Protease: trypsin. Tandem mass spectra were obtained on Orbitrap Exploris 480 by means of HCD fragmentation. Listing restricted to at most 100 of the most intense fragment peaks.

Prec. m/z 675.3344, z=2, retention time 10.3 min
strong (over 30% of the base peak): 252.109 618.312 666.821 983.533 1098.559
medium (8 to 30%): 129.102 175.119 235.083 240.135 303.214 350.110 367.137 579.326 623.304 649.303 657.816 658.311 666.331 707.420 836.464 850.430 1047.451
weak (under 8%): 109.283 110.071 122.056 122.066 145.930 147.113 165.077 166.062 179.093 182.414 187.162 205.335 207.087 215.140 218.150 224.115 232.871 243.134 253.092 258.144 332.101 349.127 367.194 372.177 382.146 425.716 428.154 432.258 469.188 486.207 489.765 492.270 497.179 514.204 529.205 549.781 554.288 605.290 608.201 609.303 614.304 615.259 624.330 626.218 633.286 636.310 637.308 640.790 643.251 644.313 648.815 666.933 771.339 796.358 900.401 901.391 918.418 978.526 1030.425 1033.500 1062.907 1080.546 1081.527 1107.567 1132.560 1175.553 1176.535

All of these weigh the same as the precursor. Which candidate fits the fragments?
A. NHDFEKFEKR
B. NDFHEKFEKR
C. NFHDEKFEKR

Answer: A
Number of matched b and y ions: 19 for A, 13 for B and 13 for C.

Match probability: 99%
Ion assignments: 666.82 precursor-NH3++; 1098.56 y8; 252.11 b2; 983.53 y7; 618.31 y9++; 303.21 y2; 367.14 b3; 235.08 b2-NH3; 175.12 y1; 707.42 y5; 836.46 y6; 579.33 y4; 666.33 precursor-H2O++; 1047.45 b8; 240.14 internal EK-H2O; 350.11 b3-NH3; 643.25 b5; 224.12 a2; 432.26 y3; 609.30 y9-H2O++; 549.78 y8++; 110.07 imm(H); 1081.53 y8-NH3; 514.20 b4; 1030.43 b8-NH3; 1175.55 b9; 900.40 b7-H2O; 771.34 b6; 349.13 b3-H2O; 253.09 internal HD; 1080.55 y8-H2O; 258.14 internal EK; 626.22 b5-NH3; 918.42 b7; 901.39 b7-NH3; 497.18 b4-NH3; 492.27 y7++; 529.21 internal HDFE; 486.21 a4
Apparently also in the isolation window: IEEKPEGSYVAK (2+), giving 147.11 y1; 218.15 y2; 243.13 b2; 372.18 b3; 850.43 y8; 978.53 y9; 1107.57 y10; 1132.56 b10